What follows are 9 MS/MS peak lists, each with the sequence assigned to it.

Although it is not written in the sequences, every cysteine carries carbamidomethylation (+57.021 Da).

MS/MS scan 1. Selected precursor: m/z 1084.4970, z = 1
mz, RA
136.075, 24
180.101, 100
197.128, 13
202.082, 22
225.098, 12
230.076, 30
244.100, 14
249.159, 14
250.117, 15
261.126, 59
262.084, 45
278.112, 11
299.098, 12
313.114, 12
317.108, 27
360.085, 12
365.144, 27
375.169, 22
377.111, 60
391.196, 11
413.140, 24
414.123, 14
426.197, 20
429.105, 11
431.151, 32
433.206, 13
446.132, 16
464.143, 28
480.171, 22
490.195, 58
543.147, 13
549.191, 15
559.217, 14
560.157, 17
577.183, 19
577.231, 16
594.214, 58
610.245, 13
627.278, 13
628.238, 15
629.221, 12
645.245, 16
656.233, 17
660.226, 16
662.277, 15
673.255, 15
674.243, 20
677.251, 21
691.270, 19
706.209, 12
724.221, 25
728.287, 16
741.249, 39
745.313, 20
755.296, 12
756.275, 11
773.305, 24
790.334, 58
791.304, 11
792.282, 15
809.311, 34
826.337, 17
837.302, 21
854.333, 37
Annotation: 261.13 (b2+ +IM[Oxidation]), 375.17 (b3+ +N), 490.20 (b4+ +D), 577.23 (b5+ +S), 691.27 (b6+ +N), 854.33 (b7+ +Y), 197.13 (b2-CH4SO+), 426.20 (b4-CH4SO+), 559.22 (b5-H2O+), 673.26 (b6-H2O+), 674.24 (b6-NH3+), 790.33 (b7-CH4SO+), 837.30 (b7-NH3+), 826.34 (a7+), 299.10 (NDS-H2O internal), 317.11 (NDS internal), 365.14 (SNY internal), 377.11 (M[Oxidation]ND internal), 391.20 (NYI internal), 431.15 (NDSN internal), 464.14 (M[Oxidation]NDS internal), 480.17 (DSNY internal), 136.08 (Imm-Y)
Possible sequences:
* IM[Oxidation]NDSNYIV | confident, 99%
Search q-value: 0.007

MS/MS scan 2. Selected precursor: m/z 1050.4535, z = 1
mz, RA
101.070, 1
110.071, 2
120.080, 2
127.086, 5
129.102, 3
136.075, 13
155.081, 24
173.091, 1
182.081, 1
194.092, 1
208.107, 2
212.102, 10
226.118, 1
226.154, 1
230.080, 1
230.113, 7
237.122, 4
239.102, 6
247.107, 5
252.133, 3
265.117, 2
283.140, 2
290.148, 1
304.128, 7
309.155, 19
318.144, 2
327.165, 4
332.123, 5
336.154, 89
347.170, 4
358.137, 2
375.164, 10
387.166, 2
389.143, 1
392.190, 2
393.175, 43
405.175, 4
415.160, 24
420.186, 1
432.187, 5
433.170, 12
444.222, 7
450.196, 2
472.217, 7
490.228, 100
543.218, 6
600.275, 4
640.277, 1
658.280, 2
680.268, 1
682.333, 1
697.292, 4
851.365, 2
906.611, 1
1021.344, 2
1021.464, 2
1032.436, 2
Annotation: 182.08 (y1+ +Y), 239.10 (y2+ +G), 336.15 (y3+ +P), 393.18 (y4+ +G), 490.23 (y5+ +P), 332.12 (b3+ +[Gln->pyro-Glu]-QGY), 433.17 (b4+ +T), 658.28 (b6+ +QP), 318.14 (y3-H2O+), 375.16 (y4-H2O+), 543.22 (b5-H2O+), 697.29 (b7-H2O+), 851.37 (b9-H2O+), 304.13 (a3+), 405.18 (a4+), 1032.44 (prec-H2O+), 127.09 (PG-CO internal), 155.08 (PG internal), 212.10 (GPG internal), 226.12 (QP internal), 230.11 (TQ internal), 237.12 (YT-CO internal), 247.11 (YT-H2O internal), 252.13 (PGP internal), 265.12 (YT internal), 283.14 (QPG internal), 309.16 (PGPG internal), 327.17 (TQP internal), 450.20 (GYTQ internal), 101.07 (Imm-Q), 136.08 (Imm-Y)
Possible sequences:
* [Gln->pyro-Glu]-QGYTQPGPGY | confident, 99%
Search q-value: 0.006

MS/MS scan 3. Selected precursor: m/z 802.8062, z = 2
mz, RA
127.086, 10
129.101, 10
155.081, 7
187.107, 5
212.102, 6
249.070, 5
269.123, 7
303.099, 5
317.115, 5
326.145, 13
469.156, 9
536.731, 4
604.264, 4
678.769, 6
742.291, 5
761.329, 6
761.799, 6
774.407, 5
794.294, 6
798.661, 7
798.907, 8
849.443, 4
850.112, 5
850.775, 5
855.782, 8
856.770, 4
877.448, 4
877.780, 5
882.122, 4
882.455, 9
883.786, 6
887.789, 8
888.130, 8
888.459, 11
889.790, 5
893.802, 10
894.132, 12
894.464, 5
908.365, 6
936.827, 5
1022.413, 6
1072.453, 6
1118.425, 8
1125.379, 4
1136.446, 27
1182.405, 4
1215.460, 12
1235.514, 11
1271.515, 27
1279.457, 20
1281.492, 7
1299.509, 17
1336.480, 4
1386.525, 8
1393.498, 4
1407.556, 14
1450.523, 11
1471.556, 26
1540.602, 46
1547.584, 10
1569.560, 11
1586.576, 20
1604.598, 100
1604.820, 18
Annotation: 249.07 (y2+ +DD), 469.16 (y4+ +YG), 1125.38 (y11+), 1182.41 (y12+ +G), 1279.46 (y13+ +P), 1336.48 (y14+ +G), 1393.50 (y15+ +G), 1450.52 (y16+ +G), 1547.58 (y17+ +P), 155.08 (b2+ +GP), 212.10 (b3+ +G), 269.12 (b4+ +G), 326.15 (b5+ +G), 761.33 (b10+), 908.37 (b11+ +M[Oxidation]), 1022.41 (b13+ +GG), 1136.45 (b14+ +N), 1299.51 (b15+ +Y), 678.77 (b16++ +G), 1471.56 (b17+ +D), 1215.46 (y13-CH4SO+), 1386.53 (y16-CH4SO+), 1072.45 (b14-CH4SO+), 1235.51 (b15-CH4SO+), 1281.49 (b15-H2O+), 1407.56 (b17-CH4SO+), 127.09 (a2+), 1271.52 (a15+), 794.29 (prec-NH3++), 1604.60 (prec+)
Possible sequences:
* GPGGGPGGSHM[Oxidation]GGNYGDD | confident, 99%
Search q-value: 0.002

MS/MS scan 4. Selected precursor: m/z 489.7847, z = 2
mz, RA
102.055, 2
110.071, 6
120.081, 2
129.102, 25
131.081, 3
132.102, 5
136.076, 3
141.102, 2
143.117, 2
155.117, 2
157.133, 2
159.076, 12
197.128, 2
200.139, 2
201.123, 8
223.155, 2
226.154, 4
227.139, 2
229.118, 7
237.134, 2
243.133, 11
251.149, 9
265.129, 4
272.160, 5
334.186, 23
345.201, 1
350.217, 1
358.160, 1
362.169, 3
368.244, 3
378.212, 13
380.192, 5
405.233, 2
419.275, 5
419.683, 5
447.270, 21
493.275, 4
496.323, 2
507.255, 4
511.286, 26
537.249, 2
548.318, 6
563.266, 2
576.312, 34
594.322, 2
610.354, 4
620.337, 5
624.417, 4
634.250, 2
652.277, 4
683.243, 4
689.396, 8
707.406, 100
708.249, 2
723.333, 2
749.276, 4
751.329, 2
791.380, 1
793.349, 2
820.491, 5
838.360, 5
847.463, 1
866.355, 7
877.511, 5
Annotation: 132.10 (y1+ +L), 511.29 (y4+ +HLE), 610.35 (y5+ +V), 707.41 (y6+ +P), 820.49 (y7+ +I), 877.51 (y8+ +G), 159.08 (b2+ +TG), 272.16 (b3+ +I), 847.46 (b8+), 243.13 (y2-H2O+), 493.28 (y4-H2O+), 689.40 (y6-H2O+), 345.20 (y6-H2O++), 131.08 (a2+), 197.13 (PV internal), 223.16 (HL-CO internal), 237.13 (VH internal), 251.15 (HL internal), 334.19 (PVH internal), 350.22 (VHL internal), 380.19 (HLE internal), 447.27 (IPVH internal), 576.31 (PVHLE internal), 102.06 (Imm-E), 110.07 (Imm-H)
Possible sequences:
* TGIPVHLEL | confident, 99%
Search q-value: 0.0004

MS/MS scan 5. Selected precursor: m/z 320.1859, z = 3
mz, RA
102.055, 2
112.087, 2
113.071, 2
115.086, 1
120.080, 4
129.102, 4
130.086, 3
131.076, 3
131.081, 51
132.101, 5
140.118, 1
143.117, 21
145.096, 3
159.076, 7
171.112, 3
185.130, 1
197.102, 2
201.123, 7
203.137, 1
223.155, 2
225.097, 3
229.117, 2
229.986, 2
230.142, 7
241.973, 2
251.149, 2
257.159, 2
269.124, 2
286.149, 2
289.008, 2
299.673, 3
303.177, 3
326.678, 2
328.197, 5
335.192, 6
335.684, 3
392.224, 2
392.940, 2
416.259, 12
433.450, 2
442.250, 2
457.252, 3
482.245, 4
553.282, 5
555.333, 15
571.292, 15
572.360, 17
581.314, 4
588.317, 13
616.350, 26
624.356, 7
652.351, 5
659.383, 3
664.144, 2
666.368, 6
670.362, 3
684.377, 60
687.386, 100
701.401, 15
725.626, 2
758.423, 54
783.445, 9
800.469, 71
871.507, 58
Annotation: 132.10 (y1+ +L), 203.14 (y2+ +A), 416.26 (y4+ +GR), 572.36 (y5+ +R), 701.40 (y6+ +E), 800.47 (y7+ +V), 871.51 (y8+ +A), 159.08 (b2+ +SA), 555.33 (y5-NH3+), 684.38 (y6-NH3+), 783.45 (y7-NH3+), 392.22 (y7-NH3++), 131.08 (a2+), 143.12 (AV-CO internal), 171.11 (AV internal), 201.12 (VE-CO internal), 229.12 (VE internal), 286.15 (ER internal), 102.06 (Imm-E), 112.09 (Imm-R-NH3)
Possible sequences:
* SAVERGRAL | confident, 99%
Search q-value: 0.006

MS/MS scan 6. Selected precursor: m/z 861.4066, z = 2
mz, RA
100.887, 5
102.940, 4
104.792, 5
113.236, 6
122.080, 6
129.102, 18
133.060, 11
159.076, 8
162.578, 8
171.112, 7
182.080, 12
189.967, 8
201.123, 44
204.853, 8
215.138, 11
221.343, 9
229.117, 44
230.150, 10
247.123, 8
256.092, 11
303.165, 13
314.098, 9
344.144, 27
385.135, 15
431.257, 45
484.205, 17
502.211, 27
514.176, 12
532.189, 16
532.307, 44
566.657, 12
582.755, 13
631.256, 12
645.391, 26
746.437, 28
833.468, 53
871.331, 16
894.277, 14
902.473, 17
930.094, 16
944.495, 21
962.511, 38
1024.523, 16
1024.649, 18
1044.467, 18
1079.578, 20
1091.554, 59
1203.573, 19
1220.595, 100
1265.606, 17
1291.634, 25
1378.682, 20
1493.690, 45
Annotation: 133.06 (y1+ +N), 303.17 (y3+ +LG), 431.26 (y4+ +K), 532.31 (y5+ +T), 645.39 (y6+ +L), 746.44 (y7+ +T), 833.47 (y8+ +S), 962.51 (y9+ +E), 1091.55 (y10+ +E), 1220.60 (y11+ +E), 1291.63 (y12+ +A), 1493.69 (y14+ +DS), 229.12 (b2+ +VE), 344.14 (b3+ +D), 502.21 (b5+ +SA), 631.26 (b6+ +E), 944.50 (y9-H2O+), 1203.57 (y11-NH3+), 484.21 (b5-H2O+), 871.33 (b8-H2O+), 201.12 (a2+), 159.08 (SA internal), 171.11 (LG internal), 215.14 (TL internal), 230.15 (TK internal)
Possible sequences:
* VEDSAEEESTLTKLGN | confident, 99%
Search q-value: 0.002

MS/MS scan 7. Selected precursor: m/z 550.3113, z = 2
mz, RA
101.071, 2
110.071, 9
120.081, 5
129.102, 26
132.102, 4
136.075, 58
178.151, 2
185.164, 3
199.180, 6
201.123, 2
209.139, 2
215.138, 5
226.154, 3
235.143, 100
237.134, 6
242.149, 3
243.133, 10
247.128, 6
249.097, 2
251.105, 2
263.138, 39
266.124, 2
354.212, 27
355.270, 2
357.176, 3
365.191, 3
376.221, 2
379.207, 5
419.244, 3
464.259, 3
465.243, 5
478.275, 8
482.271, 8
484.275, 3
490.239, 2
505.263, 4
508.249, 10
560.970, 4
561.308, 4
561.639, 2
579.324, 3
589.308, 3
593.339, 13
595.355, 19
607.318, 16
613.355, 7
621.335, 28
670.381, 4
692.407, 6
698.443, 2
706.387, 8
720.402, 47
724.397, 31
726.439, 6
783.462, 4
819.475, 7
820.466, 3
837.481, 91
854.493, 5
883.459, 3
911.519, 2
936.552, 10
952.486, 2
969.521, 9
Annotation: 354.21 (y3+ +HVV), 482.27 (y4+ +Q), 595.36 (y5+ +L), 724.40 (y6+ +E), 837.48 (y7+ +I), 419.24 (y7++), 936.55 (y8+ +V), 263.14 (b2+ +YV), 376.22 (b3+ +I), 505.26 (b4+ +E), 883.46 (b7+ +LQH), 464.26 (y4-H2O+), 465.24 (y4-NH3+), 706.39 (y6-H2O+), 819.48 (y7-H2O+), 235.14 (a2+), 209.14 (HV-CO internal), 215.14 (IE-CO internal), 237.13 (HV internal), 242.15 (LQ internal), 243.13 (IE internal), 266.12 (QH internal), 365.19 (QHV internal), 379.21 (LQH internal), 478.28 (LQHV internal), 484.28 (IELQ internal), 508.25 (ELQH internal), 101.07 (Imm-Q), 110.07 (Imm-H), 136.08 (Imm-Y)
Possible sequences:
* YVIELQHVV | confident, 99%
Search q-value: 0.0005

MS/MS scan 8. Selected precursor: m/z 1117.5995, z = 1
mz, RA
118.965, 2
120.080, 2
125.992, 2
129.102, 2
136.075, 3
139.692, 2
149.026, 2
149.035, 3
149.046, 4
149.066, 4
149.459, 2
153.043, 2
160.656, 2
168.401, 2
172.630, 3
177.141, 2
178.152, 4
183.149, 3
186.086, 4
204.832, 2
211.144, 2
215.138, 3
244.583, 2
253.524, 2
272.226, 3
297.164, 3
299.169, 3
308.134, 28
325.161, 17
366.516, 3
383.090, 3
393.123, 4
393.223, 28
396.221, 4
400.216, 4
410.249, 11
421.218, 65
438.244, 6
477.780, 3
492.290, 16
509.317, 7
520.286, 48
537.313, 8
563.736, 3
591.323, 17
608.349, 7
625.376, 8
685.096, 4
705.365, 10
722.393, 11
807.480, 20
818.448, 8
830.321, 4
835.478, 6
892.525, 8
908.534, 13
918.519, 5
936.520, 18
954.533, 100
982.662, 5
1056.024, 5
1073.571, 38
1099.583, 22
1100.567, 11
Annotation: 325.16 (b3+ +[Gln->pyro-Glu]-QGR), 438.24 (b4+ +L), 537.31 (b5+ +V), 608.35 (b6+ +A), 722.39 (b7+ +N), 835.48 (b8+ +L), 936.52 (b9+ +T), 520.29 (b5-NH3+), 591.32 (b6-NH3+), 705.37 (b7-NH3+), 818.45 (b8-NH3+), 918.52 (b9-H2O+), 297.16 (a3+), 410.25 (a4+), 509.32 (a5+), 807.48 (a8+), 908.53 (a9+), 1099.58 (prec-H2O+), 1100.57 (prec-NH3+), 299.17 (ANL internal), 400.22 (ANLT internal), 136.08 (Imm-Y)
Possible sequences:
* [Gln->pyro-Glu]-QGRLVANLTY | confident, 99%
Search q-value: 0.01

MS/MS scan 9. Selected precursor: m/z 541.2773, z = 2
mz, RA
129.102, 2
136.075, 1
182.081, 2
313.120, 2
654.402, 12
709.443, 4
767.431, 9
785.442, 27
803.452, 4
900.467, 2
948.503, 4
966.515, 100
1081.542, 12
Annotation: 182.08 (y1+ +Y), 313.12 (y2+ +M), 966.52 (y8+), 900.47 (b8+), 948.50 (y8-H2O+), 1081.54 (prec+), 654.40 (PRKGSK internal), 136.08 (Imm-Y)
Possible sequences:
* DPRKGSKMY | fairly confident, 90%
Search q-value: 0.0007

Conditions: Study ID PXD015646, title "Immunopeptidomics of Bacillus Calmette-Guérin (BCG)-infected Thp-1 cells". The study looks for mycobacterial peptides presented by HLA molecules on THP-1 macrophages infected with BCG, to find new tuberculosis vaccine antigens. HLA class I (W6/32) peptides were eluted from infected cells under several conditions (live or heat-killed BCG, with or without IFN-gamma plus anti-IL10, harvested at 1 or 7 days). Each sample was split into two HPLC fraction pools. No protease was added before measurement. Data were collected on Orbitrap Fusion Lumos.